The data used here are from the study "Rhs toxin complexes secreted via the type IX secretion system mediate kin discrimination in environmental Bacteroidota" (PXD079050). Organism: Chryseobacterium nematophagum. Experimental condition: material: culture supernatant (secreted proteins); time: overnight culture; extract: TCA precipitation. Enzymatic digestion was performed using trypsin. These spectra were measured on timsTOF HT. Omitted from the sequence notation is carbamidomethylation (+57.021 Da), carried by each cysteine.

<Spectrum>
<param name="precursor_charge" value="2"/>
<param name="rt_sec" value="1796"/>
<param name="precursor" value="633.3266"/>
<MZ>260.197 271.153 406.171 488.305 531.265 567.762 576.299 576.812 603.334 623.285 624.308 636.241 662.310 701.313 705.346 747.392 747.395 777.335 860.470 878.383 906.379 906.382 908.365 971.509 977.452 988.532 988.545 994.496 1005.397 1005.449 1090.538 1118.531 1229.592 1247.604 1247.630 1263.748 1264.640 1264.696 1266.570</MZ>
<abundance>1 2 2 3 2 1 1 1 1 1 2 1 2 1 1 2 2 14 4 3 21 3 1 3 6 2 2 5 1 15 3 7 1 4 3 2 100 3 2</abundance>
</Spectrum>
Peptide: NYQLDEIDKK (fairly confident)
PTMs: none
Mass error: +6.9 ppm
Cleavages seen: 4 of 9
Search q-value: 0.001
Precursor neutral mass: 1264.639 Da
Order taken from the database: D5-K10
Ion assignments: y6+ at 747.39; y7+ at 860.47; y8+ at 988.53; y9++ at 576.30; b3+ at 406.17; y8-NH3+ at 971.51
Probable co-eluting peptide: NRPYMDEVLK (2+, m/z 632.83): y2+ at 260.20; b2+ at 271.15; y4+ at 488.31; b4+ at 531.27; y5+ at 603.33; b5+ at 662.31; b6+ at 777.34; b7+ at 906.38; y8+ at 994.50; b8+ at 1005.45; b9+ at 1118.53